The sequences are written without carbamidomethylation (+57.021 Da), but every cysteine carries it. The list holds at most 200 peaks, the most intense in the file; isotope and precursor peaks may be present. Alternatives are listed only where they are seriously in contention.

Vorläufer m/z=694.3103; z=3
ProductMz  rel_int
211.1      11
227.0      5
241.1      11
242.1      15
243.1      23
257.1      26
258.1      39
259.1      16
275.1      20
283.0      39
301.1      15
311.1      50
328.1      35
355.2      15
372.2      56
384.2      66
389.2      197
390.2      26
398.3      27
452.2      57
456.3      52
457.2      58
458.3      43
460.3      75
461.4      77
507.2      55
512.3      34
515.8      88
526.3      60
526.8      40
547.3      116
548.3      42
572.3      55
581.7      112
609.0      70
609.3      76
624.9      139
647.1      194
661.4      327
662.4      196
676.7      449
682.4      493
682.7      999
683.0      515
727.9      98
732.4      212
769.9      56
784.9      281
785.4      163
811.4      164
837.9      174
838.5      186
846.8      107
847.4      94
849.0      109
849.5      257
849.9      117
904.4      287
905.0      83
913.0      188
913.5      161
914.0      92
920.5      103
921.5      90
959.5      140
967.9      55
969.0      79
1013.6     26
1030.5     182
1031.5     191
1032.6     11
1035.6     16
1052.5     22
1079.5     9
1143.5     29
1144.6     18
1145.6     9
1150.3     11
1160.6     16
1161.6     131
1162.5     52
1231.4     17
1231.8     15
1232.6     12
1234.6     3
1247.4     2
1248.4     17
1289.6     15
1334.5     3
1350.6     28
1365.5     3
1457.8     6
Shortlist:
  ANAAQSTADQ(+0.98)AMSTANSANQK (confidence 55%)
  ANAAQ(+0.98)STADQAMSTANSANQK (confidence 25%)
Species: Acidithiobacillus caldus
Observed mass: 2079.909 Da
Fragment annotation (top candidate): 258.1 = y(2)-NH3 | 311.1 = b(4)-NH3 | 328.1 = b(4) | 372.2 = y(3)-NH3 | 389.2 = y(3) | 390.2 = y(3) iso1 | 456.3 = b(5) | 460.3 = y(4) | 515.8 = b(11)++ | 547.3 = y(5) | 548.3 = y(5) iso1 | 572.3 = b(12)-H2O++ | 581.7 = b(12)++ | 624.9 = b(13)++ | 661.4 = y(6) | 732.4 = y(7) | 769.9 = y(15)++ | 811.4 = b(17)++ | 837.9 = b(18)-H2O++ | 846.8 = b(18)++ | 913.0 = y(18)++ | 920.5 = y(9) | 959.5 = b(10) | 967.9 = b(20)++ | 1030.5 = b(11) | 1143.5 = b(12)-H2O | 1144.6 = b(12)-H2O iso1 | 1161.6 = b(12) | 1162.5 = b(12) iso1

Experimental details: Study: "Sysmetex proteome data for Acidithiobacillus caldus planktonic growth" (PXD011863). Derived from Acidithiobacillus caldus. Digested with trypsin. The instrument was LTQ Orbitrap Elite. The fragment scans are low resolution (about ±0.5 m/z).